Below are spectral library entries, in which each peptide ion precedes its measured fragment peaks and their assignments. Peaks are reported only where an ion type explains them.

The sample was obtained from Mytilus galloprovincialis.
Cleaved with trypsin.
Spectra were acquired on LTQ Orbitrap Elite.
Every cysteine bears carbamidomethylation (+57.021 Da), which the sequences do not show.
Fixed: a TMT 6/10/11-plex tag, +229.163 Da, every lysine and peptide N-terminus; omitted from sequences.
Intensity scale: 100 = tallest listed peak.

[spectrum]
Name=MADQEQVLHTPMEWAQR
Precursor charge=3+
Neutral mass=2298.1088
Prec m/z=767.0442
101.070 [10] = imm. Q
102.055 [7] = imm. E
110.071 [37] = imm. H
159.091 [8] = imm. W
175.119 [9] = y1
223.156 [4] = int. LH-CO
230.170 [19] = whole tag
239.115 [5] = int. HT
251.151 [5] = int. LH
258.109 [4] = int. QE
286.151 [4] = y2-NH3
358.143 [8] = int. PME
432.248 [7] = b2
543.269 [4] = y4-NH3
547.273 [32] = b3
560.292 [11] = y4
647.336 [5] = a4
675.333 [39] = b4
689.337 [4] = y5
776.382 [7] = a5
804.374 [54] = b5
820.381 [8] = y6
900.400 [7] = y7-NH3
904.441 [12] = a6
917.429 [100] = y7
932.434 [71] = b6
1003.502 [8] = a7
1018.474 [36] = y8
1031.504 [39] = b7
1137.519 [8] = y9-H2O
1144.586 [24] = b8
1155.532 [32] = y9
1251.607 [4] = y10-NH3
1268.607 [17] = y10
1367.681 [5] = y11
Assignment confidence: confident, 99%

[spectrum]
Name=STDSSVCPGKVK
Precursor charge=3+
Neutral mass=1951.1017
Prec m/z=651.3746
133.043 [12] = imm. C(cam)
230.170 [100] = whole tag
289.208 [12] = a1
317.202 [24] = b1
376.276 [32] = y1
475.343 [12] = y2
533.279 [40] = b3
620.310 [13] = b4
679.346 [12] = a5
689.330 [12] = b5-H2O
707.342 [49] = b5
778.415 [19] = a6
806.408 [24] = b6
938.443 [14] = a7
966.444 [25] = b7
986.680 [46] = y5
1146.700 [15] = y6
Assignment confidence: confident, 99%